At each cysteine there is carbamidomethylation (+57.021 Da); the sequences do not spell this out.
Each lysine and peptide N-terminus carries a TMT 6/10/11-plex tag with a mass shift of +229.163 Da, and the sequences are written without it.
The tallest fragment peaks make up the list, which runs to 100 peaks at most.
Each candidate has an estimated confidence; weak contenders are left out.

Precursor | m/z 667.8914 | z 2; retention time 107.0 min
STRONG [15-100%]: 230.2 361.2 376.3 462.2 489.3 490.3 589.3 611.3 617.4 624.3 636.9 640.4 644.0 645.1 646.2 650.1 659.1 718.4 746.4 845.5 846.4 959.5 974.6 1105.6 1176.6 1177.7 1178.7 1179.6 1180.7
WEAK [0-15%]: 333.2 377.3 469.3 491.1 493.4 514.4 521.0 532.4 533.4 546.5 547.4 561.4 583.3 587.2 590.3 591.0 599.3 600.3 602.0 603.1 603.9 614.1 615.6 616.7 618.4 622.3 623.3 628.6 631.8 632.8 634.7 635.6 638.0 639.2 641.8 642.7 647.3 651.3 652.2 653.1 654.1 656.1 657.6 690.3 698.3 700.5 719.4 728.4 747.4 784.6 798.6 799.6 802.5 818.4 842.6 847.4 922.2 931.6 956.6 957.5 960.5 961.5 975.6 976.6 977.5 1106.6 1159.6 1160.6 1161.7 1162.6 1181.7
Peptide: MEVEQLK
Probability: 99%
Mods: only the fixed ones; Molecular formula: C53[13C]8H105N11[15N]2O17S; Theoretical neutral mass: 1333.7681 Da; Explained intensity: 42%; Residues the ladder does not order: none
Annotated peaks:
333.2,a1
361.2,b1
376.3,y1
377.3,y1 isotope
462.2,a2
489.3,y2
490.3,b2
491.1,b2 isotope
561.4,a3
589.3,b3
590.3,b3 isotope
600.3,y3-NH3
617.4,y3
618.4,y3 isotope
659.1,p-H2O++
700.5,b4-H2O
718.4,b4
719.4,b4 isotope
728.4,y4-H2O
746.4,y4
747.4,y4 isotope
845.5,y5
931.6,a6
956.6,y6-H2O
959.5,b6
960.5,b6 isotope
974.6,y6
975.6,y6 isotope

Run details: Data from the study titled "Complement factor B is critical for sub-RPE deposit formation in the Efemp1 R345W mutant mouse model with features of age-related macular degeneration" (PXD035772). The sample was obtained from Mus musculus. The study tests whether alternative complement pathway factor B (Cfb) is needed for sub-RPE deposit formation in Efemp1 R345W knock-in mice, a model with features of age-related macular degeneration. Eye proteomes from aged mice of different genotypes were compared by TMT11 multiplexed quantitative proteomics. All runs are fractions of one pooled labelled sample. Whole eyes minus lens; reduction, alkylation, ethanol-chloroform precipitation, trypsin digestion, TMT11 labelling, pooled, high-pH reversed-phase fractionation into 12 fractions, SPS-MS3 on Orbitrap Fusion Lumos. The protein sample was treated with trypsin for digestion. Instrument = Orbitrap Fusion Lumos; fragmentation = CID. The fragment scans are low resolution (about ±0.5 m/z).